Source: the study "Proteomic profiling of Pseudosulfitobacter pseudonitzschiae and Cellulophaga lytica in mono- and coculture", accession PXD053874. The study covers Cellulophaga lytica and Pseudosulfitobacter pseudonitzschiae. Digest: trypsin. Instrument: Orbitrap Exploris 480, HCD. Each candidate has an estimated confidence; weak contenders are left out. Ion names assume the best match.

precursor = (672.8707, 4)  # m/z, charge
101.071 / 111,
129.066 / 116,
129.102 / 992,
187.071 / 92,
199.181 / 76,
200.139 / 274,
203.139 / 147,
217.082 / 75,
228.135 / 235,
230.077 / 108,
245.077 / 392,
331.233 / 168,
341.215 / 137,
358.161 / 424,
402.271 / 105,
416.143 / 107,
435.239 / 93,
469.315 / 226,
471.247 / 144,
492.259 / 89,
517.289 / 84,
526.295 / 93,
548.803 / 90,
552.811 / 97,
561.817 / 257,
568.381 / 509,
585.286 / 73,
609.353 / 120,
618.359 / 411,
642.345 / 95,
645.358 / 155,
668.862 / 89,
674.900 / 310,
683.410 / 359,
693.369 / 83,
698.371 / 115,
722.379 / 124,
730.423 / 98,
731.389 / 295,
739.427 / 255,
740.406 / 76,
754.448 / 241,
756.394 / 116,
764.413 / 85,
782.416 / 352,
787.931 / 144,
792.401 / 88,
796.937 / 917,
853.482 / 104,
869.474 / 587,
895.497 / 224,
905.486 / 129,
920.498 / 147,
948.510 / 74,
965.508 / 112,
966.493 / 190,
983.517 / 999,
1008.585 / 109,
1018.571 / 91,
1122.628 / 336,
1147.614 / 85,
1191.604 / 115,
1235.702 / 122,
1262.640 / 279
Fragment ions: 203.139 = y2; 331.233 = y3; 402.271 = y4; 645.358 = y6; 782.416 = y7; 895.497 = y8; 1008.585 = y9; 1122.628 = y10; 561.817 = y10^2+; 1235.702 = y11; 618.359 = y11^2+; 674.900 = y12^2+; 739.427 = y13^2+; 796.937 = y14^2+; 853.482 = y15^2+; 129.066 = b2; 228.135 = b3; 469.315 = b5; 568.381 = b6; 683.410 = b7; 754.448 = b8; 869.474 = b9; 435.239 = b9^2+; 983.517 = b10; 492.259 = b10^2+; 548.803 = b11^2+; 764.413 = y7-18; 552.811 = y10-18^2+; 609.353 = y11-18^2+; 730.423 = y13-18^2+; 787.931 = y14-18^2+; 965.508 = b10-18; 966.493 = b10-17; 101.071 = a2; 200.139 = a3; 187.071 = int DA; 217.082 = int DE-28; 230.077 = int DN; 245.077 = int DE; 358.161 = int IDE; 416.143 = int DADN; 471.247 = int IDEL
Putative peptide: GAVKLVDADNIDELINLLHNEAKAI, firm
Formula: C118H198N32O39
Calculated mass: 2687.4494 Da
Precursor error: +1.6 ppm
Explained intensity: 74%
Cleavages seen: 20 of 24
Protein: Electron transfer flavoprotein subunit beta (Celly_1955, F0RD76)
Protein positions: 224-248
Organism: Cellulophaga lytica
Order not shown by the fragments: G1-A2, K4-L5, N20-E21, A24-I25